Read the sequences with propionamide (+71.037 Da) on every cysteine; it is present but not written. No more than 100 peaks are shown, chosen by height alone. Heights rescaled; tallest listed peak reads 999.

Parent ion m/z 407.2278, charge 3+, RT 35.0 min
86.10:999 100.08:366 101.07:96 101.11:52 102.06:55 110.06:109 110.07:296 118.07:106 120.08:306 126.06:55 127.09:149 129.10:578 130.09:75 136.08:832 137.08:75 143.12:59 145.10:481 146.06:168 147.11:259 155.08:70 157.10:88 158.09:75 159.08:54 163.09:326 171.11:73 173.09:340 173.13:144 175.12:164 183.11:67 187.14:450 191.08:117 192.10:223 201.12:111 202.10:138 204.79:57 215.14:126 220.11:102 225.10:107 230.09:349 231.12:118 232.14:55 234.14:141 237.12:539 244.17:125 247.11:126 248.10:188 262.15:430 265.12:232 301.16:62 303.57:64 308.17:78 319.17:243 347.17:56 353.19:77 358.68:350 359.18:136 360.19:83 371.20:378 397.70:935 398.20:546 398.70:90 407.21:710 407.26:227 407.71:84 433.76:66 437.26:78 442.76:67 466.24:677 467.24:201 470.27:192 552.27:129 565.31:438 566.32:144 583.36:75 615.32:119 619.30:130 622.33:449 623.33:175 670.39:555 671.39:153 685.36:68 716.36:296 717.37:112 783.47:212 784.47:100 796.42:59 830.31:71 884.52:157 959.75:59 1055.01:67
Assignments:
86.10,imm(L/I)
101.11,imm(K)
110.07,imm(H)
129.10,y1-H2O
130.09,y1-NH3
136.08,imm(Y)
137.08,imm(Y) isotope
145.10,a2
147.11,y1
155.08,b2-H2O
173.09,b2
234.14,y2
353.19,y3-H2O
371.20,y3
433.76,y8-H2O++
442.76,y8++
470.27,y4
583.36,y5
619.30,b6-H2O
670.39,y6
671.39,y6 isotope
783.47,y7
784.47,y7 isotope
884.52,y8
Best candidate: ATYTISIVHSK
How sure: high
Modified residues: none
Molecular formula: C55H90N14O17
Mass error: +0.6 ppm
Intensity explained: 33%
Cleavages seen: 9 of 10
Organism: Bos taurus
Residues the ladder does not order: A1-T2

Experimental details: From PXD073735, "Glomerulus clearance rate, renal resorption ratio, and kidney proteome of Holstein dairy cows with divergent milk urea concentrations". This sample is of Bos taurus origin. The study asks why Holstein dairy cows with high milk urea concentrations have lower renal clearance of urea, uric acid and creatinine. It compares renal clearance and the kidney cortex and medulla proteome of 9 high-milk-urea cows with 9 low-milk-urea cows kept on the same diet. Recorded for this sample: strain: German Holstein; material: kidney cortex and medulla; medium: total mixed ration, 15% crude protein. The digesting enzyme was trypsin. Instrument: Q Exactive HF.